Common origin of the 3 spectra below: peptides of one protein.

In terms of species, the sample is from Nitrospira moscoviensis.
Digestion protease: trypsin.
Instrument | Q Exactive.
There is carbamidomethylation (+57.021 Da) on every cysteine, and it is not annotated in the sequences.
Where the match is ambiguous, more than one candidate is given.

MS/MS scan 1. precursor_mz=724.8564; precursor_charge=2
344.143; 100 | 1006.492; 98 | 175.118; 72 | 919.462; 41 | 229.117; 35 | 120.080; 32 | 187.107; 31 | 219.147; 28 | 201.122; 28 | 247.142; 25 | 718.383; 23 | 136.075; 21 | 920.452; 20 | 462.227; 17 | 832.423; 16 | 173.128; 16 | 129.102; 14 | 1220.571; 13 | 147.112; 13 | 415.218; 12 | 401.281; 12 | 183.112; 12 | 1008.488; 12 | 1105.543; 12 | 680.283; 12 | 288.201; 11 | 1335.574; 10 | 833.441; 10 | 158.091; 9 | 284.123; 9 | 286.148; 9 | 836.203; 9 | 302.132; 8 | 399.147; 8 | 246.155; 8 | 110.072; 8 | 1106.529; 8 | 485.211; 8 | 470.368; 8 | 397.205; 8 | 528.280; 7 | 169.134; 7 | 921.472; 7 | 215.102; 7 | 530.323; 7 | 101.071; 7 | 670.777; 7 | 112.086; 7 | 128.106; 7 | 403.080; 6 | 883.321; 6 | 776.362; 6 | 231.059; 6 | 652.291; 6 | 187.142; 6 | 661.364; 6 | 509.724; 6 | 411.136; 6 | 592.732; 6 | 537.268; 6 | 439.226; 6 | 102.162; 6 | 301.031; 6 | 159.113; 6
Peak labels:
175.118 y1
288.201 y2
401.281 y3
530.323 y4
661.364 y5
718.383 y6
832.423 y7
919.462 y8
1006.492 y9
1105.543 y10
1220.571 y11
229.117 b2
344.143 b3
158.091 y1-NH3
201.122 a2
159.113 internal VS-CO
187.107 internal VS
215.102 internal DV
231.059 internal DD
284.123 internal DVS-H2O
302.132 internal DVS
112.086 immonium R-NH3
Suggested sequence: LDDVSSNGMELIR
Confidence: 0.99

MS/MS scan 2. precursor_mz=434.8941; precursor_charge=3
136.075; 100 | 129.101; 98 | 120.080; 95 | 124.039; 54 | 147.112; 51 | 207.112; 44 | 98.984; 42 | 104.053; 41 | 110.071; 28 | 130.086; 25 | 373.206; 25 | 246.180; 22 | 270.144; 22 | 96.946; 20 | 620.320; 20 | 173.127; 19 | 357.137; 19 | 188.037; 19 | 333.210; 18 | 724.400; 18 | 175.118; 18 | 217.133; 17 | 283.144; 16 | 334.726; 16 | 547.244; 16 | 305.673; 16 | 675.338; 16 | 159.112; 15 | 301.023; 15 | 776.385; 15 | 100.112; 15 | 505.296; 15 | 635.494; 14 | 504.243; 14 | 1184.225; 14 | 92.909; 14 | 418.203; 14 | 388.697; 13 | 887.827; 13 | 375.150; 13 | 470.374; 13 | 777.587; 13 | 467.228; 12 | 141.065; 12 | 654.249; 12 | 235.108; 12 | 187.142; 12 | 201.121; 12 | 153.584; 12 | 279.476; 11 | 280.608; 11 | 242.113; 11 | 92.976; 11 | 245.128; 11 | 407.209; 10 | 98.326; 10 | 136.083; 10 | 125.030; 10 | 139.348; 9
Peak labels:
147.112 y1
246.180 y2
333.210 y3
505.296 y5
620.320 y6
407.209 b3
129.101 y1-H2O
130.086 y1-NH3
375.150 internal DTAS
104.053 immonium M
120.080 immonium F
136.075 immonium Y
Suggested sequence: MKFYLDTASVK
Confidence: 0.99
Another precursor seems to contribute: FKAEIYVLTKEEGGR, charge 4, m/z 435.74; its peaks: y1 175.118, y4 418.203, y5 547.244, y6 675.338, y7 776.385

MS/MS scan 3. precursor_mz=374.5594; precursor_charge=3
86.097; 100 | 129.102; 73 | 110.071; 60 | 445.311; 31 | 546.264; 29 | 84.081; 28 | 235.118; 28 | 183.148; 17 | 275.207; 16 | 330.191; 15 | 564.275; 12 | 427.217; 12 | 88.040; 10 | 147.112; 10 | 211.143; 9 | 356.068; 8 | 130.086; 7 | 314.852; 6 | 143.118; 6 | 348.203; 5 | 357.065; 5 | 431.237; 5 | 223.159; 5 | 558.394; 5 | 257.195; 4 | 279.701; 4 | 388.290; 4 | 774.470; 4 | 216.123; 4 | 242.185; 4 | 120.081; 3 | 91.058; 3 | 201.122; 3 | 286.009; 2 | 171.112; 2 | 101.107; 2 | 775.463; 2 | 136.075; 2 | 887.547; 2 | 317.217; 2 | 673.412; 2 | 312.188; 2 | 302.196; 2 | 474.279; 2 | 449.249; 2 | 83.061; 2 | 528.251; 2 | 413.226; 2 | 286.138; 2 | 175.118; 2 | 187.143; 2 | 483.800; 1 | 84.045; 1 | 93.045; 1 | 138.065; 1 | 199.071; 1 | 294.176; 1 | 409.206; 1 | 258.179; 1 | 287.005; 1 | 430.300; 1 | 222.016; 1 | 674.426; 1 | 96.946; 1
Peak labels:
147.112 y1
275.207 y2
388.290 y3
445.311 y4
223.159 y4^2
558.394 y5
279.701 y5^2
774.470 y7
887.547 y8
235.118 b2
348.203 b3
449.249 b4
564.275 b5
129.102 y1-H2O
130.086 y1-NH3
257.195 y2-H2O
258.179 y2-NH3
483.800 y9-H2O^2
330.191 b3-H2O
431.237 b4-H2O
216.123 b4-H2O^2
546.264 b5-H2O
143.118 internal IG-CO
171.112 internal IG
183.148 internal PL-CO
211.143 internal PL
242.185 internal LK
286.138 internal DIG
312.188 internal PLT
427.217 internal PLTD
84.081 immonium K-NH3
86.097 immonium L/I
88.040 immonium D
101.107 immonium K
110.071 immonium H
Suggested sequence: HPLTDIGLKK
Confidence: 0.99

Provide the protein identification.
Probable transaldolase (tal, A0A0K2G788).

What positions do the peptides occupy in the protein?
MKFYLDTASVK (1-11), LDDVSSNGMELIR (133-145), HPLTDIGLKK (195-204).

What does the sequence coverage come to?
They cover 16% of the protein, 34 of its 215 residues.